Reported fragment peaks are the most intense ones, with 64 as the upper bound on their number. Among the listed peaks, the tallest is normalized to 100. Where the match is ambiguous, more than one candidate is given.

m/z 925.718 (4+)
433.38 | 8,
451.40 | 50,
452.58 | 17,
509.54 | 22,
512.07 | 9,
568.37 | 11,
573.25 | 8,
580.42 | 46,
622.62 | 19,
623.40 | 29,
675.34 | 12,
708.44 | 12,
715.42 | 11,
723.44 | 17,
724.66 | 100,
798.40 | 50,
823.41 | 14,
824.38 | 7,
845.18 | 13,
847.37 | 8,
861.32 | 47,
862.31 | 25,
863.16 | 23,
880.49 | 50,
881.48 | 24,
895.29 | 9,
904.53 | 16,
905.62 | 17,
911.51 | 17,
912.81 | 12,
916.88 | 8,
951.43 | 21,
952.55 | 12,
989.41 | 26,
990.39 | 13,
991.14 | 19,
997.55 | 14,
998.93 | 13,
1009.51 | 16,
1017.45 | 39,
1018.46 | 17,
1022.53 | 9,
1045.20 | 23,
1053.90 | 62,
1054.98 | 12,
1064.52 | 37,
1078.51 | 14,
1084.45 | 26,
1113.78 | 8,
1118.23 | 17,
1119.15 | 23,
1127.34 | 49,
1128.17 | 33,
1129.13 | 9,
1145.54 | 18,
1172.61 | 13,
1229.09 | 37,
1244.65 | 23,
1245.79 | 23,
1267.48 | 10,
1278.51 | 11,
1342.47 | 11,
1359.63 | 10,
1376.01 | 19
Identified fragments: 451.40 -> y1 | 580.42 -> y2 | 708.44 -> y3 | 823.41 -> y4 | 880.49 -> y5 | 951.43 -> y6 | 1022.53 -> y7 | 512.07 -> y7++ | 724.66 -> y11++ | 798.40 -> y12++ | 1064.52 -> y16++ | 1229.09 -> y19++ | 1278.51 -> y20++ | 1342.47 -> y21++ | 433.38 -> b1 | 675.34 -> b4 | 847.37 -> b6 | 904.53 -> b7 | 1017.45 -> b8 | 1145.54 -> b9 | 573.25 -> b9++ | 1244.65 -> b10 | 861.32 -> b14++ | 1053.90 -> b17++ | 1127.34 -> b18++ | 715.42 -> b5-NH3 | 1118.23 -> b18-H2O++ | 452.58 -> y1 isotope | 824.38 -> y4 isotope | 881.48 -> y5 isotope | 952.55 -> y6 isotope | 1018.46 -> b8 isotope
Peptide candidates:
#1 [TMTpro]-QGGQGDGIQVNSQFQQEFPSLQAAGDQEK[TMTpro] (very strong)
Modifications: a TMTpro tag on the N-terminus and a TMTpro tag on K29
Molecular formula: C146[13C]14H249N41[15N]4O55
Cleavages seen: 18 of 28
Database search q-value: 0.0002
Protein match: Protein PRRC2C (PRRC2C, Q9Y520)
Residues: 126-154
Neutral mass: 3698.843 Da

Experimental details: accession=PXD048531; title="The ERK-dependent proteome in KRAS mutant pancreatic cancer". Species: Homo sapiens. The sample: material: cultured cells; health: pancreatic ductal adenocarcinoma (KRAS mutant); extract: total peptides (global proteome); multiplexed conditions: SCH772984 1 uM vs vehicle (DMSO), 1 h and 24 h; fraction: 16. Enzyme used for proteolysis: trypsin. Precursors were fragmented using CID; instrument: Orbitrap Fusion Lumos. Fragment tolerance: 0.5 m/z.